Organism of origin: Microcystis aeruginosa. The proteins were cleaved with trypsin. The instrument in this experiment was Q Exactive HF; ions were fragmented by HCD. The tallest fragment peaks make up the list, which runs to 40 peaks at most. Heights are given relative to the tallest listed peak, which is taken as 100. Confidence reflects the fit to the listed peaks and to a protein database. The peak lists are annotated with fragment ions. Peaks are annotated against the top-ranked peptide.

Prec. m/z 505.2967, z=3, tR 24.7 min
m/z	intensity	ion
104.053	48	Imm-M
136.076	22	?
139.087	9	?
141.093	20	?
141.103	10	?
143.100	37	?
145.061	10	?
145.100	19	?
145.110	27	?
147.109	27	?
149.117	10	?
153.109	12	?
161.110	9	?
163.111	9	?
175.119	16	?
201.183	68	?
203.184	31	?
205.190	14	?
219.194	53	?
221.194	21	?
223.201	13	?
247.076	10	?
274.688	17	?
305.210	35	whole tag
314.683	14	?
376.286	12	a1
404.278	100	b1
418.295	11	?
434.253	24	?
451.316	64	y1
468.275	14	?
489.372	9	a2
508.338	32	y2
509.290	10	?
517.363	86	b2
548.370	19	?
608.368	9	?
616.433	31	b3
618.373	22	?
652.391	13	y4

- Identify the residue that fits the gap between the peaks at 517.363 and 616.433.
  Gap: 99.070 | Match: valine (V) | Residue mass: 99.068

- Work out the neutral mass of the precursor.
  1512.868 Da = 3 × (m/z − 1.00728).

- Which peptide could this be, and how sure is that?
  (itraq8)-VLVMDGSGK(itraq8) (prob. 0.99)

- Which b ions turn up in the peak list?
  b1, b2 and b3.

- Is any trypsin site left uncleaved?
  None were missed.

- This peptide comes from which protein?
  Prohibitin (MAE_49860, B0JWS1), residues 258 to 266.

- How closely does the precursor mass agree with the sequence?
  The theoretical m/z is 505.3005, which gives an error of -7.4 ppm.